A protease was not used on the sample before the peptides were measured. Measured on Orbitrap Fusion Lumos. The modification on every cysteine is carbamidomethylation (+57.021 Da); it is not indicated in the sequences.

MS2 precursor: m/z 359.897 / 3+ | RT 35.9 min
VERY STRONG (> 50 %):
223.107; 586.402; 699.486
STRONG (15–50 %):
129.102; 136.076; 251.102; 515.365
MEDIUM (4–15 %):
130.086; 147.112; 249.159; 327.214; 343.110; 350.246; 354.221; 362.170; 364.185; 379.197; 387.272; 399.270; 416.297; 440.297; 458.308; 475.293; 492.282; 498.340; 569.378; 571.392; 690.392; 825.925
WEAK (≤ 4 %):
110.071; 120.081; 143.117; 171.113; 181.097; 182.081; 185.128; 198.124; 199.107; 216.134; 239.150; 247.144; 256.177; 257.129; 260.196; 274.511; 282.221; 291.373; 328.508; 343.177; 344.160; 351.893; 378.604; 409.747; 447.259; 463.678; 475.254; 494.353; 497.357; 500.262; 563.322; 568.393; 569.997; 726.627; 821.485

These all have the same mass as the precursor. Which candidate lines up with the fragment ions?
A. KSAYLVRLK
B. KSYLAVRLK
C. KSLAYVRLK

B: KSYLAVRLK. Number of matched b and y ions: 8 for A, 13 for B and 8 for C.

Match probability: 99%
Peak annotations: [(147.112, "y1"), (260.196, "y2"), (416.297, "y3"), (515.365, "y4"), (586.402, "y5"), (699.486, "y6"), (350.246, "y6(2+)"), (475.293, "y8(2+)"), (216.134, "b2"), (379.197, "b3"), (492.282, "b4"), (563.322, "b5"), (409.747, "b7(2+)"), (129.102, "y1-H2O"), (130.086, "y1-NH3"), (399.270, "y3-NH3"), (497.357, "y4-H2O"), (498.340, "y4-NH3"), (569.378, "y5-NH3"), (198.124, "b2-H2O"), (199.107, "b2-NH3"), (362.170, "b3-NH3"), (181.097, "b3-H2O(2+)"), (475.254, "b4-NH3"), (354.221, "precursor-NH3(3+)"), (143.117, "int. AV-CO"), (171.113, "int. AV"), (185.128, "int. LA"), (223.107, "int. SY-CO"), (251.102, "int. SY"), (256.177, "int. VR"), (327.214, "int. AVR"), (364.185, "int. SYL"), (440.297, "int. LAVR"), (447.259, "int. YLAV"), (136.076, "imm(Y)")]